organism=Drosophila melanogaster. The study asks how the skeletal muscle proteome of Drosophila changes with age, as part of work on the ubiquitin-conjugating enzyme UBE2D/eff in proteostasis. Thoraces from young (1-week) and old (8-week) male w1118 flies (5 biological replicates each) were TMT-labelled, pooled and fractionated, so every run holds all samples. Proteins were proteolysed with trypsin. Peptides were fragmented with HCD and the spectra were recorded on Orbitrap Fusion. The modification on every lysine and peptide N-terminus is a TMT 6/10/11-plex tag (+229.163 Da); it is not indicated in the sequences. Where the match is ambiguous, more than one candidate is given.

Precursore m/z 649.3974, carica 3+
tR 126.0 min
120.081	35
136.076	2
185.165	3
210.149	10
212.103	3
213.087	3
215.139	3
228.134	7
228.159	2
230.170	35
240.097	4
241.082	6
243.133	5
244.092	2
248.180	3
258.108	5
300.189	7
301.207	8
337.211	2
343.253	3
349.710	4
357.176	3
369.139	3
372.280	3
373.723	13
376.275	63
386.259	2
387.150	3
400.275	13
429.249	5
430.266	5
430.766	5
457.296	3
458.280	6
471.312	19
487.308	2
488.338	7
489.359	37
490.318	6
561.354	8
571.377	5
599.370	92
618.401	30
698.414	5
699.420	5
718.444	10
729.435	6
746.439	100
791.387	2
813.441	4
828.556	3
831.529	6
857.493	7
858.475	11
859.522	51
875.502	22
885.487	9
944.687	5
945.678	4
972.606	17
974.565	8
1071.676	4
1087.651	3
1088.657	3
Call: AVAQFLLVQEELK
Confidence in the match: confident, 99%
PTMs: only the fixed ones
Calculated monoisotopic mass: 1945.1654 Da
Share of listed intensity explained: 81%
Backbone bonds with an ion: 11 of 12
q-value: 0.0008
Neutral mass: 1945.170 Da
Stretches of unproven order: Q9-E10
Fragment assignments:
120.081	35 "imm F"
136.076	2 "?"
185.165	3 "?"
210.149	10 "?"
212.103	3 "?"
213.087	3 "?"
215.139	3 "internal-EL-28"
228.134	7 "internal-VQ"
228.159	2 "?"
230.170	35 "cleaved tag"
240.097	4 "internal-QE-18"
241.082	6 "?"
243.133	5 "internal-EL"
244.092	2 "?"
248.180	3 "?"
258.108	5 "internal-QE"
300.189	7 "?"
301.207	8 "b1"
337.211	2 "?"
343.253	3 "?"
349.710	4 "?"
357.176	3 "internal-VQE"
369.139	3 "internal-QEE-18"
372.280	3 "a2"
373.723	13 "?"
376.275	63 "y1"
386.259	2 "?"
387.150	3 "internal-QEE"
400.275	13 "b2"
429.249	5 "y5-18^2"
430.266	5 "?"
430.766	5 "?"
457.296	3 "?"
458.280	6 "?"
471.312	19 "b3"
487.308	2 "?"
488.338	7 "?"
489.359	37 "y2"
490.318	6 "?"
561.354	8 "?"
571.377	5 "a4"
599.370	92 "b4"
618.401	30 "y3"
698.414	5 "?"
699.420	5 "?"
718.444	10 "a5"
729.435	6 "y4-18"
746.439	100 "b5"
791.387	2 "?"
813.441	4 "?"
828.556	3 "?"
831.529	6 "a6"
857.493	7 "y5-18"
858.475	11 "y5-17"
859.522	51 "b6"
875.502	22 "y5"
885.487	9 "?"
944.687	5 "?"
945.678	4 "?"
972.606	17 "b7"
974.565	8 "y6"
1071.676	4 "b8"
1087.651	3 "y7"
1088.657	3 "y7+i"